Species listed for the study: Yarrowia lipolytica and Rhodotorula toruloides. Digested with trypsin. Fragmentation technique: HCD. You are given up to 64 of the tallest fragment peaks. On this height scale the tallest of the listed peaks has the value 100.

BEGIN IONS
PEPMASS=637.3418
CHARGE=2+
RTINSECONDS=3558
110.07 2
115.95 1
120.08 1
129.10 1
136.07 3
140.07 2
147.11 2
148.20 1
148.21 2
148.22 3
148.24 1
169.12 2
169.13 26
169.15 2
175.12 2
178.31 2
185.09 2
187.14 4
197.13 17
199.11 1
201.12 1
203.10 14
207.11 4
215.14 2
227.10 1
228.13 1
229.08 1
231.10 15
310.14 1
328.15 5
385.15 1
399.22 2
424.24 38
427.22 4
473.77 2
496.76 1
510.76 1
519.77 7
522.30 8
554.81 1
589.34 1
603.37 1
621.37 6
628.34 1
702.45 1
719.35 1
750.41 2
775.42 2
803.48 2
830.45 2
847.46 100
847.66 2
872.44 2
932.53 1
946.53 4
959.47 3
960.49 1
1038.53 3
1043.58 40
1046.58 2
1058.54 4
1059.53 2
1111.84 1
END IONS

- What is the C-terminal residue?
  It is arginine (R).

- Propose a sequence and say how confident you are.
  TEPVPEGLYLR
How sure: 99%

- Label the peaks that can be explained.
  136.07 imm. Y; 169.13 int(PV-28); 175.12 y1; 197.13 int(PV); 199.11 int(EP-28); 203.10 a2; 227.10 int(EP); 231.10 b2; 310.14 b3-18; 328.15 b3; 399.22 a4; 424.24 y7^2; 427.22 b4; 473.77 y8^2; 522.30 y9^2; 621.37 y5; 628.34 precursor-18^2; 750.41 y6; 847.46 y7; 946.53 y8; 1043.58 y9

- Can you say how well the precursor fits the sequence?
  The m/z should be 637.3430 in theory, so the error is -1.8 ppm.